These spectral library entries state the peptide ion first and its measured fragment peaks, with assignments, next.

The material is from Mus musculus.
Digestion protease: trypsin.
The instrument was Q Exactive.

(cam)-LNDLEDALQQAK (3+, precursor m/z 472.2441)
-----
peak(775.442, 14)
peak(773.415, 5) y7
peak(757.336, 22) b6
peak(658.388, 18) y6
peak(642.312, 5) b5
peak(628.378, 40)
peak(587.352, 45) y5
peak(573.600, 4)
peak(531.325, 11)
peak(513.268, 27) b4
peak(485.271, 5) a4
peak(479.261, 7)
peak(474.267, 35) y4
peak(468.245, 18)
peak(457.240, 57) y4-NH3
peak(456.257, 34) y4-H2O
peak(444.292, 5)
peak(439.229, 4)
peak(438.246, 4)
peak(423.225, 5)
peak(400.183, 100) b3
peak(383.156, 7) b3-NH3
peak(355.161, 16)
peak(346.209, 18) y3
peak(337.223, 4)
peak(331.208, 4)
peak(329.182, 20) y3-NH3
peak(328.197, 17) y3-H2O
peak(314.692, 16)
peak(311.134, 4)
peak(300.156, 4) DAL internal
peak(294.179, 4) y5(2+)
peak(285.157, 22) b2
peak(257.124, 3) QQ internal
peak(252.098, 4)
peak(242.150, 11) LQ internal
peak(240.134, 4)
peak(240.098, 5)
peak(239.114, 17)
peak(231.628, 3)
peak(230.077, 3) ND internal
peak(228.717, 3)
peak(227.066, 5)
peak(218.150, 14) y2
peak(203.597, 3)
peak(201.123, 3) y2-NH3
peak(198.124, 13)
peak(187.072, 5) DA internal
peak(183.149, 3)
peak(182.093, 3)
peak(175.119, 6)
peak(171.113, 5) b1
peak(169.048, 3)
peak(159.077, 4) DA-CO internal
peak(157.134, 3)
peak(147.113, 13) y1
peak(143.118, 65) a1
peak(143.113, 4)
peak(130.087, 7) y1-NH3
peak(130.050, 3)
-----
P(correct): 0.90